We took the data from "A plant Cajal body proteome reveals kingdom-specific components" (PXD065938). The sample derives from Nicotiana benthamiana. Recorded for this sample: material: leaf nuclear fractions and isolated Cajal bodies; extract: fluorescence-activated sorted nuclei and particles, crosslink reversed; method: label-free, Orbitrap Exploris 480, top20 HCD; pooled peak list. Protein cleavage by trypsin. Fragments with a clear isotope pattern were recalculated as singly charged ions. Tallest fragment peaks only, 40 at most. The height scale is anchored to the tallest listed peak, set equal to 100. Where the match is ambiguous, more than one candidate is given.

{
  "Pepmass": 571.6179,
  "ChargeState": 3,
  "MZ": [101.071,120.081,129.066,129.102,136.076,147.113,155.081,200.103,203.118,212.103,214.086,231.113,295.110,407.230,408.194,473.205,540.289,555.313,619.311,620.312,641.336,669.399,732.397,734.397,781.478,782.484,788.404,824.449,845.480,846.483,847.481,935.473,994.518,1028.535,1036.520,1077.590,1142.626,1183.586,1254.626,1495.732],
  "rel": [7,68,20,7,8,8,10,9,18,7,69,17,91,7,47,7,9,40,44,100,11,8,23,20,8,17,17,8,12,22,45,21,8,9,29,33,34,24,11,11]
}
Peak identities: 147.113 -> y1+; 540.289 -> y5+; 641.336 -> y6+; 788.404 -> y7+; 935.473 -> y8+; 1036.520 -> y9+; 1183.586 -> y10+; 1254.626 -> y11+; 129.066 -> b2+; 200.103 -> b3+; 129.102 -> y1-H2O+; 1495.732 -> y14-H2O+; 101.071 -> a2+; 120.081 -> F immonium
Matches:
- AGATGTAFTFFTHANAK [99%]
Mods: none | Monoisotopic mass: 1711.8318 Da | Explained intensity: 26% | Neutral mass: 1711.832 Da